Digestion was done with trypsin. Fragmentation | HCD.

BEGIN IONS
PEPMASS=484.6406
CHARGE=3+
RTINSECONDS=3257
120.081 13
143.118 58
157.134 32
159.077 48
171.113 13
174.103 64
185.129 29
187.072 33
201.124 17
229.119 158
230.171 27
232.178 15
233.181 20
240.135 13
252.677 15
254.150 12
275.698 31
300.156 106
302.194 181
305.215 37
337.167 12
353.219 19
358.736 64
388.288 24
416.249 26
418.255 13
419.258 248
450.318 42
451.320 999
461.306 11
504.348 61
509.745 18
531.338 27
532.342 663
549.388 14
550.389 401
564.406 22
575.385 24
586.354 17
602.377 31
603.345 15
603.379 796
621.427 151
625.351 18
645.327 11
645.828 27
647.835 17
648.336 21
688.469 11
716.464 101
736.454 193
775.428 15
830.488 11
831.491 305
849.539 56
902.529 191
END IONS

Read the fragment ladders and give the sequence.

The precursor has m/z 484.6406 and charge 3+, which gives a neutral mass of 1450.900 Da.

y series, read from the C-terminus, starting from water plus a proton (19.018):
y1 451.320: +432.302 = K(+304.21)
y2 550.389: +99.069 = V
y3 621.427: +71.038 = A
y4 736.454: +115.027 = D
y5 849.539: +113.085 = L/I
Last y ion to MH+: 602.37 = a gap, left open

Start at 1.007 (a proton) and follow the b series from the N-terminus:
b1 419.258: +418.251 = N with the terminal +304.21
b2 532.342: +113.084 = L/I
b3 603.379: +71.037 = A
b4 716.464: +113.085 = L/I
b5 831.491: +115.027 = D
b6 902.529: +71.038 = A
From the end of the b ladder to the whole peptide (MH+, less water): 531.37 = a gap consistent with K(+304.21) + V

Record: peptide (tmtpro)-NIALDAVK(tmtpro), matched; mass 1450.900 Da, calculated. The mass differences alone cannot distinguish L from I.

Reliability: 0.99
Annotated peaks: 451.320: y1; 603.379: b3; 532.342: b2; 550.389: y2; 831.491: b5; 419.258: b1; 736.454: y4; 902.529: b6; 229.119: LD internal; 621.427: y3; 300.156: ALD internal; 716.464: b4; 504.348: a2; 143.118: AV-28 internal; 849.539: y5; 159.077: DA-28 internal; 305.215: intact tag; 187.072: DA internal; 157.134: IA-28 internal; 275.698: y2^2; 185.129: IA internal; 575.385: a3; 586.354: b3-17; 201.124: LD-28 internal; 171.113: AV internal; 688.469: a4